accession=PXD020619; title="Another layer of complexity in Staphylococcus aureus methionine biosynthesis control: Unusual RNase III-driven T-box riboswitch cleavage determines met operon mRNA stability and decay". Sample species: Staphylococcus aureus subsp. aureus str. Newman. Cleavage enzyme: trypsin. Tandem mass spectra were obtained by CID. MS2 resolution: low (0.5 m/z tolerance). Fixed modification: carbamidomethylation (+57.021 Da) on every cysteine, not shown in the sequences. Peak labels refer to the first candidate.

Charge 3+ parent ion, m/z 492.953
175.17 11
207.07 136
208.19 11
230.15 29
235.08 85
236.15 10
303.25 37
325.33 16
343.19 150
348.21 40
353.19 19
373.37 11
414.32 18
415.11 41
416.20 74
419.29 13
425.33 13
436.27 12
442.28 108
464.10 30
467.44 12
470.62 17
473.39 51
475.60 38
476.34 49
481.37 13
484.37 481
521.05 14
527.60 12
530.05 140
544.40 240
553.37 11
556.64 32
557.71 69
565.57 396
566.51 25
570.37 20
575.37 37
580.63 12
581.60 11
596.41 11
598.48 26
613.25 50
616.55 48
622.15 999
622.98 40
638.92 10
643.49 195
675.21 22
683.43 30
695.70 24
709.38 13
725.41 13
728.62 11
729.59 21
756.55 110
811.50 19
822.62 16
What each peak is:
207.07,a2
230.15,y4^2+
235.08,b2
343.19,y6-NH3^2+ or y6-H2O^2+
348.21,b3
442.28,y4-NH3
473.39,y8^2+
530.05,y9^2+
565.57,y10^2+
622.15,y11^2+
695.70,y12^2+
Possible sequences:
1. SFLALDKENAIKK [almost certain, 99%]
Modifications: none; Formula: C67H113N17O20; Protein: Glutamyl-tRNA(Gln) amidotransferase subunit A (gatA, A6QIC8); Position in protein: 42-54; Species: Staphylococcus aureus; Order not shown by the fragments: D6-N9, A10-K13